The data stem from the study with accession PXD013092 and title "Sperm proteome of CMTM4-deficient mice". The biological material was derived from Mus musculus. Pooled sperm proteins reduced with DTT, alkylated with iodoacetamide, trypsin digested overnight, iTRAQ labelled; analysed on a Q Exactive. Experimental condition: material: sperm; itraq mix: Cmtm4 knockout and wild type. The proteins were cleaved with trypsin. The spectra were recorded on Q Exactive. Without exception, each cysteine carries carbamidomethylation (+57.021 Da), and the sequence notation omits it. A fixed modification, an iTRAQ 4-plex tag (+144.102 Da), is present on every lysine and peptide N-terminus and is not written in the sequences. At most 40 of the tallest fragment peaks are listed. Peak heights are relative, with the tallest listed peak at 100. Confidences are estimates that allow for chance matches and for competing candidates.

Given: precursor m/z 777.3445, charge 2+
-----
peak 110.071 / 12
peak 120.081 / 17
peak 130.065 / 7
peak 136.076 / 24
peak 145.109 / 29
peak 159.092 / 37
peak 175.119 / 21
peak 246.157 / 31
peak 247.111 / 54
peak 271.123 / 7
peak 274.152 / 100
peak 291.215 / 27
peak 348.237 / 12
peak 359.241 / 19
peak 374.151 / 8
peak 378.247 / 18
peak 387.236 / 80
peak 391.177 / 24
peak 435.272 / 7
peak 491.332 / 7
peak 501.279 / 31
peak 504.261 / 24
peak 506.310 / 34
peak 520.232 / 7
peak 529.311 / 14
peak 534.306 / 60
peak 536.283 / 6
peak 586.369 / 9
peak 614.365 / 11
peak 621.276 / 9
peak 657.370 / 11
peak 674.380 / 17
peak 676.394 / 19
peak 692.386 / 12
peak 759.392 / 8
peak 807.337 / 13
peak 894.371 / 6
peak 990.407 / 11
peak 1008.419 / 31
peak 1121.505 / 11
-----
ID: TCNTGESNLWPM (very strong, 99%)
Modified residues: only the fixed ones
Calculated monoisotopic mass: 1552.6772 Da
Mass error: -1.8 ppm
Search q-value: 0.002
From protein: Coiled-coil domain-containing protein 81 (Ccdc81, Q9D5W4)
Protein positions: 632-643
Organism: Mus musculus
Precursor neutral mass: 1552.674 Da
Order taken from the database: C2-N3, G5-E6, P11-M12
Peak identities: 145.109 = whole tag, 159.092 = W immonium, 246.157 = b1, 247.111 = y2, 520.232 = b3, 621.276 = b4, 807.337 = b6, 894.371 = b7, 990.407 = b8-H2O, 1008.419 = b8, 1121.505 = b9